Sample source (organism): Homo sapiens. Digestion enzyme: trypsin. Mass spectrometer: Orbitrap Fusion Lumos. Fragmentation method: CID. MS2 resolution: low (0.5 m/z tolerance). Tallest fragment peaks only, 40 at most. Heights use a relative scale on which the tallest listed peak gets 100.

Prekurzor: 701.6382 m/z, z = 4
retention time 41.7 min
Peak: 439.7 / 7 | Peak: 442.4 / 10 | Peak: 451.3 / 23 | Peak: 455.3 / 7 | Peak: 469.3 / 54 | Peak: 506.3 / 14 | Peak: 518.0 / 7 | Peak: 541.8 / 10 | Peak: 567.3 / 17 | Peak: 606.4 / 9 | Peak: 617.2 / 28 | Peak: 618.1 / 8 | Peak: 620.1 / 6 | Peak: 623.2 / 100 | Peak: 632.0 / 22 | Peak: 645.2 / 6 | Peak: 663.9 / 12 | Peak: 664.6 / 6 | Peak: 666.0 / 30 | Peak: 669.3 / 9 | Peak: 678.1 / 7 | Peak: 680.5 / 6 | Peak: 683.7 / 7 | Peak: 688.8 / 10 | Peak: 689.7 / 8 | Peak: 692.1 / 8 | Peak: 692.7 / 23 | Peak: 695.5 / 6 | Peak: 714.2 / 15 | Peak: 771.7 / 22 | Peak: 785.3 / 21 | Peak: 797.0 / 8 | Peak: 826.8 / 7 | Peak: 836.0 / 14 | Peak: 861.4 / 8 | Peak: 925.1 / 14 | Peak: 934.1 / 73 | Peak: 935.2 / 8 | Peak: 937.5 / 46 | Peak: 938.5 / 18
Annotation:
451.3  y1 +K[TMTpro]
442.4  y2++ +K[TMTpro]
506.3  y3++ +Q
541.8  y4++ +A
606.4  y5++ +E
663.9  y6++ +D
771.7  y8++ +NT
836.0  y9++ +E
934.1  y11++ +PV
666.0  y12+++ +E
645.2  b3 +K[TMTpro]PD
937.5  b5 +YE
469.3  b5++
518.0  b6++ +P
567.3  b7++ +V
632.0  b8++ +E
688.8  b9++ +N
797.0  b11++ +TD
861.4  b12++ +E
623.2  y11+++ or b8-H2O++
785.3  b15+++ or y15-H2O+++
938.5  b5 isotope
Likeliest peptide: K[TMTpro]PDYEPVENTDEAQK[TMTpro]K[TMTpro]
Estimated probability: 70%
Next best: [TMTpro]-KPDYEPVENTDEAQK[TMTpro]K[TMTpro] (prob. 30%)
Protein match: ADP-ribosylation factor GTPase-activating protein 3 (ARFGAP3, Q9NP61) | Location: 405-420 | Protein's organism: Homo sapiens | Observed mass: 2802.524 Da